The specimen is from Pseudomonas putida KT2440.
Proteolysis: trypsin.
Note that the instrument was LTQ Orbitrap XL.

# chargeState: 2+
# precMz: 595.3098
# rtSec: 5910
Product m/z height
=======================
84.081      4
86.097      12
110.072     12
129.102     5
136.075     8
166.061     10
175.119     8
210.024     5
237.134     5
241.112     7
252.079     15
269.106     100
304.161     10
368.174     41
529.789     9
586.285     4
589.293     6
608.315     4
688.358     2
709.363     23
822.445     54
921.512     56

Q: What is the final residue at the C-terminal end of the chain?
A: The residue is arginine (R).

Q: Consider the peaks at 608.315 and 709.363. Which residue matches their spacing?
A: A difference of 101.048 is observed; it matches threonine (T), residue mass 101.048.

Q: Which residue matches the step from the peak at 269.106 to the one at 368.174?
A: Gap 99.068: valine (V), residue mass 99.068.

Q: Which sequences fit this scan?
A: MHVLTFSQAR (99%)

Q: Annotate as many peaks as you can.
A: 175.119 = y1 +R, 608.315 = y5, 709.363 = y6 +T, 822.445 = y7 +L, 921.512 = y8 +V, 529.789 = y9^2 +H, 269.106 = b2 +MH, 368.174 = b3 +V, 241.112 = a2, 237.134 = int. HV, 86.097 = imm(L/I), 110.072 = imm(H)

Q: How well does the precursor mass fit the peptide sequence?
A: Against the calculated m/z of 595.3110, the error is -1.9 ppm.

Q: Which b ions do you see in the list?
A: b2 and b3.

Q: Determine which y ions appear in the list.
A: y1, y5, y6, y7, y8 and y9.